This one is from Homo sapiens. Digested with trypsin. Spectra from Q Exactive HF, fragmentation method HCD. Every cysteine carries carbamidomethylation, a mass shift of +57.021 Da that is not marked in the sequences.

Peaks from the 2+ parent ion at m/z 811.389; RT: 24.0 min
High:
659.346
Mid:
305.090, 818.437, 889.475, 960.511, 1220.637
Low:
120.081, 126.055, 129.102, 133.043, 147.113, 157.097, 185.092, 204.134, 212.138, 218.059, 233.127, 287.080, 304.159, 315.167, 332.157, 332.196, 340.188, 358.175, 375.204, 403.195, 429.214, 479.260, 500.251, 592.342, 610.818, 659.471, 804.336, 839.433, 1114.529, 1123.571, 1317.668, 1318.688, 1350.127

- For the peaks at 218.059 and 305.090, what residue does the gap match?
  The residue mass of serine (S) is 87.032, which matches the gap of 87.031.

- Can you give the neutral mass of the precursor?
  Taking the proton mass 1.00728 off the m/z and then multiplying by 2 gives 1620.763 Da.

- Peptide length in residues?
  15 residues.

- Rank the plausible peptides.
  CGSPPYAAPELFQGK, 0.99

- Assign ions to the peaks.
  147.113 (y1); 204.134 (y2); 332.196 (y3); 479.260 (y4); 592.342 (y5); 818.437 (y7); 889.475 (y8); 960.511 (y9); 1123.571 (y10); 1220.637 (y11); 610.818 (y11²⁺); 1317.668 (y12); 659.346 (y12²⁺); 218.059 (b2); 305.090 (b3); 804.336 (b8); 129.102 (y1-H2O); 315.167 (y3-NH3); 287.080 (b3-H2O); 133.043 (a1); 157.097 (internal SP-CO); 185.092 (internal SP); 332.157 (internal PYA); 340.188 (internal PEL); 358.175 (internal PPY); 403.195 (internal PYAA); 429.214 (internal PPYA); 500.251 (internal PPYAA); 120.081 (imm F)